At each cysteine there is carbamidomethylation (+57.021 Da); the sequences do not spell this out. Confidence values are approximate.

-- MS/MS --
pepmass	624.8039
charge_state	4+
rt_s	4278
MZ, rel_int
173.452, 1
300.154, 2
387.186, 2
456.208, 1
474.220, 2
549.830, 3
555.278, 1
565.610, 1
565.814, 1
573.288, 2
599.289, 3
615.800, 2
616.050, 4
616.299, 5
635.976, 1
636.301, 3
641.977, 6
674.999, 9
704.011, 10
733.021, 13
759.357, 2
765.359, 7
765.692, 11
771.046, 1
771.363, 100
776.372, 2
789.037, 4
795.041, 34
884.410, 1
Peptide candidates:
1. IADSSVQTDDEEGEGRYLVTRR (prob. 0.90)
Mods: none | Error: -0.9 ppm | Taxon: Mus musculus | Order taken from the database: D9-R22
Interpreted peaks: y20(3+) 771.363 | y21(3+) 795.041 | y19(3+) 733.021 | y18(3+) 704.011 | y17(3+) 674.999 | y16(3+) 641.977 | y15(3+) 599.289 | b3 300.154 | b6 573.288 | b4 387.186 | b5 474.220 | b6-18 555.278 | y14(3+) 565.610 | b5-18 456.208

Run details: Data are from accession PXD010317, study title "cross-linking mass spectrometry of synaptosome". Organism(s): Mus musculus. Sample conditions: run type: fraction series; strain: C57BL/6; material: hippocampus; extract: synaptosome fraction; treatment: DSSO cross-linking; fraction: SCX fraction 17. Peptides were generated by digestion with trypsin. Fragmentation by CID; spectra measured on LTQ Orbitrap Elite.